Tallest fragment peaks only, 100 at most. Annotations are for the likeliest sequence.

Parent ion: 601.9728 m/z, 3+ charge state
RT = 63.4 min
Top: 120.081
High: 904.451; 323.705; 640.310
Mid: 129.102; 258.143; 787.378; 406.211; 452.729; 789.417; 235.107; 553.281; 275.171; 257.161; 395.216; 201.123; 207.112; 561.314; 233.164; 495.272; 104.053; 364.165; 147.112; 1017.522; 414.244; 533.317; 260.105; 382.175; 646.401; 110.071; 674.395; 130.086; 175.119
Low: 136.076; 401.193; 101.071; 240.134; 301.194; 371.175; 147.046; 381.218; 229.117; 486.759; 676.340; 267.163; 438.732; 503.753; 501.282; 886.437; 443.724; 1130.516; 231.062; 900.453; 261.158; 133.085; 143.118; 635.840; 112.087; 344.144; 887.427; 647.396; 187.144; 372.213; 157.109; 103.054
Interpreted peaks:
y1 +K: 147.112
y2 +Q: 275.171
y3 +M: 406.211
y4 +F: 553.281
y5 +S: 640.310
y6 +F: 787.378
y7 +L: 900.453
y9 +DD: 1130.516
b3 +RKE: 414.244
b4 +F: 561.314
b5 +L: 674.395
b6 +D: 789.417
b6++: 395.216
b7 +D: 904.451
b7++: 452.729
y1-H2O: 129.102
y1-NH3: 130.086
y2-H2O: 257.161
y2-NH3: 258.143
b7-H2O: 886.437
b7-NH3: 887.427
b7-H2O++: 443.724
a4: 533.317
a5: 646.401
internal LD-CO: 201.123
internal FS-CO: 207.112
internal LD: 229.117
internal DD: 231.062
internal FL-CO: 233.164
internal FS: 235.107
internal MQ: 260.105
internal FL: 261.158
internal LDD: 344.144
internal FSF-H2O: 364.165
internal FSF: 382.175
Q immonium: 101.071
M immonium: 104.053
R-NH3 immonium: 112.087
F immonium: 120.081
Leading candidate: RKEFLDDLFSFMQK (confident)
Mods: none
Formula: C83H126N20O23S
Error: -3.3 ppm
Explained intensity: 79%
Bonds covered: 11 of 13
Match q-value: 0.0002
Measured neutral mass: 1802.897 Da
Stretches of unproven order: R1-E3

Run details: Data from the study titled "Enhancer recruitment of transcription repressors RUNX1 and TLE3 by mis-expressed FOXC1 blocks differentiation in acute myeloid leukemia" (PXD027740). Organism: Homo sapiens. Recorded for this sample: strain: Fujioka; material: cultured cells, crosslinked nuclear lysate; clinical group: acute myeloid leukemia; treatment: FOXC1 antibody pull-down; extract: RIME immunoprecipitate. Peptides were generated by digestion with trypsin. Measured on Q Exactive (HCD).